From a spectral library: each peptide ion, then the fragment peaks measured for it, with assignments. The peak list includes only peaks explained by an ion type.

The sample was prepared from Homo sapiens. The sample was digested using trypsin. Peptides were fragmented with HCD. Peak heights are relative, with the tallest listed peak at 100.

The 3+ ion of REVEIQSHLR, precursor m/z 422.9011
x=101.072 y=19.0 immonium Q
x=102.055 y=12.0 immonium E
x=110.072 y=16.3 immonium H
x=175.119 y=31.1 y1
x=213.135 y=8.1 y3^2
x=256.651 y=8.8 y4^2
x=286.152 y=8.1 b2
x=288.204 y=23.1 y2
x=311.676 y=8.7 y5-H2O^2
x=312.170 y=10.2 y5-NH3^2
x=357.227 y=7.9 a3
x=377.224 y=3.2 y6^2
x=385.219 y=26.3 b3
x=416.902 y=15.4 parent-H2O^3
x=417.229 y=26.7 parent-NH3^3
x=425.261 y=17.1 y3
x=494.288 y=4.0 y4-H2O
x=512.294 y=65.6 y4
x=514.262 y=100.0 b4
x=599.350 y=8.1 a5
x=623.327 y=24.3 y5-NH3
x=627.346 y=31.0 b5
x=640.354 y=31.4 y5
x=753.443 y=4.1 y6
x=755.406 y=6.8 b6
x=842.432 y=3.5 b7
P(correct): 0.99

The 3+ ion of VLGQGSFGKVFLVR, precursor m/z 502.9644
x=101.072 y=3.9 immonium Q
x=120.081 y=7.0 immonium F
x=175.119 y=12.7 y1
x=185.165 y=49.8 a2
x=186.088 y=8.0 internal-GQ
x=186.124 y=3.6 internal-GK
x=213.159 y=14.3 b2
x=387.273 y=5.1 y3
x=409.766 y=2.0 y7^2
x=483.299 y=5.8 y8^2
x=526.818 y=5.7 y9^2
x=534.341 y=13.1 y4
x=546.323 y=3.9 y10-H2O^2
x=555.326 y=27.8 y10^2
x=610.350 y=5.1 y11-H2O^2
x=610.841 y=9.9 y11-NH3^2
x=619.355 y=6.1 y11^2
x=633.414 y=10.5 y5
x=638.859 y=3.9 y12-H2O^2
x=639.352 y=13.7 y12-NH3^2
x=647.867 y=100.0 y12^2
x=695.401 y=1.9 y13-H2O^2
x=695.903 y=3.6 y13-NH3^2
x=704.410 y=30.4 y13^2
x=761.513 y=2.2 y6
x=818.523 y=17.4 y7
x=965.592 y=9.8 y8
x=1052.628 y=5.4 y9
x=1109.651 y=16.1 y10
P(correct): 0.99

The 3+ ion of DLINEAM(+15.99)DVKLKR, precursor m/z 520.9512
x=175.119 y=16.4 y1
x=199.180 y=31.0 internal-LI-CO
x=201.123 y=94.3 a2
x=216.098 y=3.5 internal-NE-CO
x=227.176 y=8.2 internal-LI
x=228.134 y=5.9 internal-IN
x=229.118 y=41.7 b2
x=244.093 y=7.2 internal-NE
x=303.213 y=3.4 y2
x=315.130 y=4.7 internal-NEA
x=322.234 y=4.8 y5^2
x=342.202 y=4.3 b3
x=357.176 y=3.1 internal-INE
x=416.297 y=5.7 y3
x=453.267 y=4.8 y7^2
x=456.786 y=6.8 y8-CH4SO^2
x=488.784 y=25.0 y8^2
x=544.300 y=8.9 y9-H2O^2
x=544.395 y=7.0 y4
x=553.305 y=22.5 y9^2
x=578.328 y=31.8 y10-CH4SO^2
x=601.815 y=13.9 y10-NH3^2
x=610.327 y=100.0 y10^2
x=634.870 y=20.0 y11-CH4SO^2
x=643.464 y=7.5 y5
x=657.868 y=3.5 y11-H2O^2
x=658.352 y=6.8 y11-NH3^2
x=666.869 y=60.4 y11^2
x=758.487 y=7.4 y6
x=841.531 y=4.6 y7-CH4SO
x=905.526 y=4.9 y7
x=912.565 y=4.4 y8-CH4SO
x=976.559 y=6.7 y8
P(correct): 0.99